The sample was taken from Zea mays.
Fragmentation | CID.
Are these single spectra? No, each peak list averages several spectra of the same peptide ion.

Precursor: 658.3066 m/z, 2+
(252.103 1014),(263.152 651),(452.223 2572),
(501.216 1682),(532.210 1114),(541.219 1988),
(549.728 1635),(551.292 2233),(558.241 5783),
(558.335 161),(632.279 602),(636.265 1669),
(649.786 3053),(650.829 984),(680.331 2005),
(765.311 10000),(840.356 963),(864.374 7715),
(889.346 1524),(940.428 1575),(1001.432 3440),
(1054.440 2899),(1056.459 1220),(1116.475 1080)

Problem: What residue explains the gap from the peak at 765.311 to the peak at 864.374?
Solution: A residue mass of 99.068, that of valine (V), matches the observed gap of 99.063.

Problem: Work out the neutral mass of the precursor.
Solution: Neutral mass = 2 × (m/z − 1.00728) = 1314.599 Da.

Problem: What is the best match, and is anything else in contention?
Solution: SINHVEC(cam)VDSR
Confidence: almost certain, 99%

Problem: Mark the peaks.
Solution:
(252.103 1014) internal NH,(263.152 651) ?,(452.223 2572) b4,
(501.216 1682) y8++,(532.210 1114) ?,(541.219 1988) ?,
(549.728 1635) y9-NH3++,(551.292 2233) b5,(558.241 5783) y9++,
(558.335 161) ?,(632.279 602) ?,(636.265 1669) y5,
(649.786 3053) precursor-NH3++,(650.829 984) ?,(680.331 2005) b6,
(765.311 10000) y6,(840.356 963) b7,(864.374 7715) y7,
(889.346 1524) ?,(940.428 1575) ?,(1001.432 3440) y8,
(1054.440 2899) b9,(1056.459 1220) ?,(1116.475 1080) ?